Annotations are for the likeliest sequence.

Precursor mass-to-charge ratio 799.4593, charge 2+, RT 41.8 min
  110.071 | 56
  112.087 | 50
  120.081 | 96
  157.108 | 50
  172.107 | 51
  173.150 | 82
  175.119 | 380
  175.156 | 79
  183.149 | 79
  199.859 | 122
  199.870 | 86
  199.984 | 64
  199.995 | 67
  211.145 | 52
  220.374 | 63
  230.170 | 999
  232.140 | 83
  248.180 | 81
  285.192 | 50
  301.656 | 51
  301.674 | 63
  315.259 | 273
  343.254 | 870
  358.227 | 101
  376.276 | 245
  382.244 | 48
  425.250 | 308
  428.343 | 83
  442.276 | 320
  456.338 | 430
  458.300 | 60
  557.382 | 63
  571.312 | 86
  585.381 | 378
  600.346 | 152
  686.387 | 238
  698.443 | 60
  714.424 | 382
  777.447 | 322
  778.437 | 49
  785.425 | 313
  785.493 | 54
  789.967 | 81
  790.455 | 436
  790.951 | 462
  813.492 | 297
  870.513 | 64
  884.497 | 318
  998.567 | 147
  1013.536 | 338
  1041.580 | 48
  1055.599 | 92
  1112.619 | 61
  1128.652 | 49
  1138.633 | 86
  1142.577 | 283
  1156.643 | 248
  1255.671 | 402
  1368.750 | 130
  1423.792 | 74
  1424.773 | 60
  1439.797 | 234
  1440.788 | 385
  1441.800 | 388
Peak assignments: {"175.119": "y1 +R", "232.140": "y2 +G", "442.276": "y4 +PL", "600.346": "y6 +GT", "785.425": "y8 +GQ", "884.497": "y9 +V", "1013.536": "y10 +E", "1142.577": "y11 +E", "1255.671": "y12 +L", "343.254": "b1 +[TMT6plex]-L", "456.338": "b2 +L", "585.381": "b3 +E", "714.424": "b4 +E", "813.492": "b5 +V", "870.513": "b6 +G", "998.567": "b7 +Q", "1055.599": "b8 +G", "1156.643": "b9 +T", "1423.792": "b12 +PLG", "157.108": "y1-H2O", "425.250": "y4-NH3", "1138.633": "b9-H2O", "315.259": "a1", "428.343": "a2", "557.382": "a3", "785.493": "a5", "1128.652": "a9", "790.455": "precursor-H2O 2+", "790.951": "precursor-NH3 2+", "183.149": "int(PL-CO)", "211.145": "int(PL)", "112.087": "immonium R-NH3", "230.170": "whole tag"}
ID: [TMT6plex]-LLEEVGQGTPLGR (0.99)
Mods: a TMT 6/10/11-plex tag on the N-terminus | Error: +0.1 ppm | Cleavages seen: 11 of 12 | Taxon: Oceanidesulfovibrio marinus | Order not shown by the fragments: P10-L11

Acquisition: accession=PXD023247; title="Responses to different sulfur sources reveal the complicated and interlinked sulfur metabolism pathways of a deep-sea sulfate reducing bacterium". Derived from Oceanidesulfovibrio marinus. The sample: run type: fraction series; strain: CS1; material: cells. Proteins were cut into peptides with trypsin. Fragmentation was carried out by HCD, with Q Exactive Plus as the instrument.